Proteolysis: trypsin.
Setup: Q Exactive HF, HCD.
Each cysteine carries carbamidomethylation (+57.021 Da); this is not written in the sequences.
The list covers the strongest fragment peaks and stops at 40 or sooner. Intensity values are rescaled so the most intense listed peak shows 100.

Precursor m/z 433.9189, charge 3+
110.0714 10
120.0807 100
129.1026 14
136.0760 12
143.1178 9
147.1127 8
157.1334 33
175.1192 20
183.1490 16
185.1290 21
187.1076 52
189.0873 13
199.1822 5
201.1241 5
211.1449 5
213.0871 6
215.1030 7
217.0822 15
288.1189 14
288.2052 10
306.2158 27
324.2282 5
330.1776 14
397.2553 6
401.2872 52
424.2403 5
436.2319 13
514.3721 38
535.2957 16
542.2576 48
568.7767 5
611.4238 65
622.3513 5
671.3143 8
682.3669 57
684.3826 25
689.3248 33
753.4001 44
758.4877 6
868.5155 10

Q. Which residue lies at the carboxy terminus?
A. That is arginine (R).

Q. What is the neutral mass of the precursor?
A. That works out to 1298.735 Da: (m/z − 1.00728) × 3.

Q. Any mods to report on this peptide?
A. No, none.

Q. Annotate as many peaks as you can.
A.
120.0807: F immonium
611.4238: y5
401.2872: y3
542.2576: b5
514.3721: y4
689.3248: b6
306.2158: y5^2
175.1192: y1
183.1490: int PI-CO
330.1776: b3
288.2052: y2
671.3143: b6-H2O
758.4877: y6
213.0871: int PD
211.1449: int PI
324.2282: int PIL

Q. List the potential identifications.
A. KSNPDFPILIR
Estimated confidence: 99%
Other candidates: nothing close

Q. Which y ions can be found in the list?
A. y1, y2, y3, y4, y5 and y6.

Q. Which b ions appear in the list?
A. b3, b5 and b6.

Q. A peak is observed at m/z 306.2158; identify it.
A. What appears at m/z 306.2158 is y5^2, namely the last 5 residues (PILIR), charge 2+.

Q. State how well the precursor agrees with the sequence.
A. The theoretical m/z is 433.9188, which gives an error of +0.2 ppm.